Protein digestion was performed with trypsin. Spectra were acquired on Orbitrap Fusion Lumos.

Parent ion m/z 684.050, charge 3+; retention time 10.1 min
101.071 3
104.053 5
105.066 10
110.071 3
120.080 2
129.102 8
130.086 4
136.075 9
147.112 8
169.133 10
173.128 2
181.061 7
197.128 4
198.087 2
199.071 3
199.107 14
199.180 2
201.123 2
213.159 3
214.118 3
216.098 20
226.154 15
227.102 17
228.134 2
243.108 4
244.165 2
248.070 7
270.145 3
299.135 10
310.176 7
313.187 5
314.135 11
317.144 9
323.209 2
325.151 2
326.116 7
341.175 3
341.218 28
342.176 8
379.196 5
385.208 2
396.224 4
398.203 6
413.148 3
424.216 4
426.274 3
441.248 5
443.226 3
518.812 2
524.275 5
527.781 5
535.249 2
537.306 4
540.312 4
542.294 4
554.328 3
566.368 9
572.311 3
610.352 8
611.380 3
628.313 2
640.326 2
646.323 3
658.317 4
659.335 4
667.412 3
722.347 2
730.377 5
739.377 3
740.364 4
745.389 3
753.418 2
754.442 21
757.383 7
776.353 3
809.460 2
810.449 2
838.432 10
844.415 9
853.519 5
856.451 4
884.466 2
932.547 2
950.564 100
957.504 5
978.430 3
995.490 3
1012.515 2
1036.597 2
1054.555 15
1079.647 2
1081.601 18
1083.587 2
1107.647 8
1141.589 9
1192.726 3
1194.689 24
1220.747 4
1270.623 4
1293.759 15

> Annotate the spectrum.
101.071 imm Q; 104.053 imm M; 129.102 y1-H2O; 130.086 y1-NH3; 147.112 y1; 169.133 int. PV-CO; 173.128 int. TV-CO; 197.128 int. PV; 198.087 b2-H2O; 199.071 b2-NH3; 199.107 int. TP; 201.123 int. TV; 213.159 int. VL; 214.118 int. NV; 216.098 b2; 226.154 y2-H2O; 228.134 int. VQ; 243.108 int. QN; 244.165 y2; 299.135 b3-H2O; 313.187 int. NVV; 317.144 b3; 323.209 y3-H2O; 341.218 y3; 342.176 int. VQN; 385.208 int. PVST; 398.203 b4-H2O; 441.248 int. VQNV; 443.226 int. TVQN; 566.368 y5; 610.352 int. PVSTPK; 658.317 b6; 667.412 y6; 739.377 b7-H2O; 754.442 y7; 757.383 b7; 809.460 y15-NH3(2+); 853.519 y8; 856.451 b8; 932.547 y9-H2O; 950.564 y9; 1081.601 y10; 1194.689 y11; 1293.759 y12

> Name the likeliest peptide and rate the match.
SQTVQNVVLMPVSTPKPPK (very strong)